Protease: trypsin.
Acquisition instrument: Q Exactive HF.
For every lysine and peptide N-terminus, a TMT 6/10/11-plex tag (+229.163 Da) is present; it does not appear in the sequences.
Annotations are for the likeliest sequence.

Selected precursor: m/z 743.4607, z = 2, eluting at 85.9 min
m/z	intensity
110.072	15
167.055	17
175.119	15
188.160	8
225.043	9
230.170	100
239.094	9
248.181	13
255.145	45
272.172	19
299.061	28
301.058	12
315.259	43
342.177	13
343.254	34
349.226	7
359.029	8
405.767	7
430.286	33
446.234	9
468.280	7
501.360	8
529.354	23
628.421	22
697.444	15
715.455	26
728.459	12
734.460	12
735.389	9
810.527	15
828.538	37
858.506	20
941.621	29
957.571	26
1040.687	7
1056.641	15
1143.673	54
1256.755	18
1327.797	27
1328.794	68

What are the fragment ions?
175.119 y_1 +R, 272.172 y_2 +P, 446.234 y_4 +SS, 858.506 y_8, 957.571 y_9 +V, 1056.641 y_10 +V, 1143.673 y_11 +S, 343.254 b_1 +L, 430.286 b_2 +S, 529.354 b_3 +V, 628.421 b_4 +V, 715.455 b_5 +S, 828.538 b_6 +L, 941.621 b_7 +L, 1040.687 b_8 +V, 255.145 y_2-NH3, 342.177 y_3-NH3, 697.444 b_5-H2O, 810.527 b_6-H2O, 315.259 a_1, 501.360 a_3, 734.460 precursor-H2O(2+), 230.170 tag ion

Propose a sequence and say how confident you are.
LSVVSLLVSSPR - firm